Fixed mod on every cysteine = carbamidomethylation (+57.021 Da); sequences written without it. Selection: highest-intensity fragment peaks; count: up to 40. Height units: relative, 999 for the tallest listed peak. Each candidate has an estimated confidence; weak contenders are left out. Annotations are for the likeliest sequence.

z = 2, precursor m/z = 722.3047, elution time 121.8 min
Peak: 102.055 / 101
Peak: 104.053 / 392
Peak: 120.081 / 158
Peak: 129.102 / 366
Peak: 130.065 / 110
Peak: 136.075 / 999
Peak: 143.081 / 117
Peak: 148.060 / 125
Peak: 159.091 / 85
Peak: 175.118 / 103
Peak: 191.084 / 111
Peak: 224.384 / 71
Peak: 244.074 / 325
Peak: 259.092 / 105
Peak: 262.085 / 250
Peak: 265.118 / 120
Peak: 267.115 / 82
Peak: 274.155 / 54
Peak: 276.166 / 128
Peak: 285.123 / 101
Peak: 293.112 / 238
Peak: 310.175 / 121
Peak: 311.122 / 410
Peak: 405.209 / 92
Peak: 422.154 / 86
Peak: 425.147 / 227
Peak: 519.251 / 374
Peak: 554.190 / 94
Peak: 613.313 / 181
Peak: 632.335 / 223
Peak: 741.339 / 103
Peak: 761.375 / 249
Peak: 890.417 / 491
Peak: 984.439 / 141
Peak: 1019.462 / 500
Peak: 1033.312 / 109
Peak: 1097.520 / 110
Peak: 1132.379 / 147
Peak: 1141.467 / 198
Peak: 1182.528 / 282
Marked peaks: 175.118 y1 +R | 276.166 y2 +T | 405.209 y3 +E | 519.251 y4 +N | 632.335 y5 +I | 761.375 y6 +E | 890.417 y7 +E | 1019.462 y8 +E | 1182.528 y9 +Y | 262.085 b2 +(+43.01)-SM | 425.147 b3 +Y | 554.190 b4 +E | 244.074 b2-H2O | 259.092 EE internal | 265.118 YE-CO internal | 293.112 YE internal | 422.154 YEE internal | 102.055 immonium E | 104.053 immonium M | 136.075 immonium Y
Putative peptide: (+43.01)-SMYEEEINETR, very high
Modifications: carbamylation on the N-terminus; Calculated monoisotopic mass: 1442.5984 Da; Explained intensity: 65%; Protein: Lamin-B1 (LMNB1, P20700); Protein positions: 210-220; Neutral mass: 1442.595 Da

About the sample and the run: Source species: Homo sapiens. Conditions of this sample: material: cells; strain: 143B.TK- and its rho0 derivative (mixed); method: SILAC labelling, Q Exactive; silac mix: rho0 cells versus parental 143B.TK- cells; fraction: pH 3. Protease for the digest: trypsin. Peptides were fragmented with HCD.